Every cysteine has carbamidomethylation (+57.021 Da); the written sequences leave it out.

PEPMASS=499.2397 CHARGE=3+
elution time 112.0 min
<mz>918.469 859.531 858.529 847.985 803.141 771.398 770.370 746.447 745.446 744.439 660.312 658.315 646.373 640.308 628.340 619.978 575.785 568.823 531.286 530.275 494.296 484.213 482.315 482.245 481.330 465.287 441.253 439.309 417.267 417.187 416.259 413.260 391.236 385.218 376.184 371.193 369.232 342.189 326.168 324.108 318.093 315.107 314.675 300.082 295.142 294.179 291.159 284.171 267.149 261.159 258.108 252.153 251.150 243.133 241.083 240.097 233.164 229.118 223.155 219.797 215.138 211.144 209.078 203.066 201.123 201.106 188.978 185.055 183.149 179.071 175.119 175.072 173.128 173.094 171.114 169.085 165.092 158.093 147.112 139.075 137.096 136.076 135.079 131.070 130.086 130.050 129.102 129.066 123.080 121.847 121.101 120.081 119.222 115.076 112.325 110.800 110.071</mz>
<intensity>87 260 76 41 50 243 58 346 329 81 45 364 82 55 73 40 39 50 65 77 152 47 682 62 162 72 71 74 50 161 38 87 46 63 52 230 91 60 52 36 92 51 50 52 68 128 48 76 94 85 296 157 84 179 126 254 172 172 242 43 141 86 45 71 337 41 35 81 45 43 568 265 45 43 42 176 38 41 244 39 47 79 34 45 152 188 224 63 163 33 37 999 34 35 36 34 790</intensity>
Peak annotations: 120.081 immonium F; 110.071 immonium H; 658.315 y(6); 175.072 a(2); 147.112 y(1); 771.398 y(7); 129.102 y(1)-18; 130.086 y(1)-17; 318.093 b(3); 918.469 y(8); 185.055 b(2)-18; 284.171 y(2); 203.066 b(2); 385.218 y(3); 640.308 y(6)-18; 376.184 int(DLF); 300.082 b(3)-18
Putative peptide: DSDLFFLGTDTHK
Conf.: 0.99
Other candidates: n/a
Modified residues: none; Elemental formula: C67H98N16O23; Theoretical neutral mass: 1494.6991 Da; Mass error: -1.2 ppm; Explained intensity: 31%; Cleavages seen: 8 of 12; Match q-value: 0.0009; Species: Mus musculus; Observed mass: 1494.697 Da; Order not shown by the fragments: D1-S2, L4-F5, G8-D10

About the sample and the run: Source species: Mus musculus. Digestion: trypsin. The spectra were recorded on Q Exactive Plus.